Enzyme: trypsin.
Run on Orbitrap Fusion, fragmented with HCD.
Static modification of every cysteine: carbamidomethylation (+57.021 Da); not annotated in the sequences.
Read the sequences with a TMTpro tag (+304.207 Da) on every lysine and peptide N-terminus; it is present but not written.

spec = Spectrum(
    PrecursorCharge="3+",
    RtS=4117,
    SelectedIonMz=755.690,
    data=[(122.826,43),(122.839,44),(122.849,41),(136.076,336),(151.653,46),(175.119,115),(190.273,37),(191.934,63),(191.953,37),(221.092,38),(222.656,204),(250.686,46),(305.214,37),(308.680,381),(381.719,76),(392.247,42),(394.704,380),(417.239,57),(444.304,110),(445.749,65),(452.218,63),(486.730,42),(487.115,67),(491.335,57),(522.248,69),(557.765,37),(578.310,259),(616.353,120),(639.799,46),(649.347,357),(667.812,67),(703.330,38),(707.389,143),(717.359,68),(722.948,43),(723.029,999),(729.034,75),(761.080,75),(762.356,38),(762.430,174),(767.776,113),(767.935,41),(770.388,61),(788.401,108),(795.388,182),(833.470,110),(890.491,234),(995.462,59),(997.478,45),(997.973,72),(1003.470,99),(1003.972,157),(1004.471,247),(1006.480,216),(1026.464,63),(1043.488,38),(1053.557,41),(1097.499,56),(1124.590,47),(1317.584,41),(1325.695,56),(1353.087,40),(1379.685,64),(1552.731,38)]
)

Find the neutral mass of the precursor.
2264.048 Da = 3 × (m/z − 1.00728).

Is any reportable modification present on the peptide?
Yes, this peptide has phosphorylation on S11.

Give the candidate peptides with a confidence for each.
SADALAGYAAS[Phospho]DGDGDRLR [99%]

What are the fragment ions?
y1 (175.119), y3 (444.304), y3++ (222.656), y5 (616.353), y5++ (308.680), y7 (788.401), y7++ (394.704), y8++ (452.218), b1 (392.247), b3 (578.310), b4 (649.347), b5 (762.430), b6 (833.470), b7 (890.491), b8 (1053.557), b9 (1124.590), y7-H2O (770.388), y9-H3PO4++ (486.730), y10-H3PO4 (1043.488), y10-H3PO4++ (522.248), y11-H3PO4++ (557.765), y13-H3PO4++ (667.812), y14-H3PO4++ (703.330), y16-H3PO4++ (795.388), b12-H3PO4 (1379.685), parent-H3PO4+++ (723.029), int(GY) (221.092), Y immonium (136.076), whole tag (305.214)

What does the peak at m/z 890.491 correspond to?
The peak at m/z 890.491 belongs to b7, i.e. the first 7 residues (SADALAG), charge 1+.

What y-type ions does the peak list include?
y1, y3, y5, y7 and y8.

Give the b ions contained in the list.
b1, b3, b4, b5, b6, b7, b8 and b9.

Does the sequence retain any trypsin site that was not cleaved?
The peptide has 1, after R17.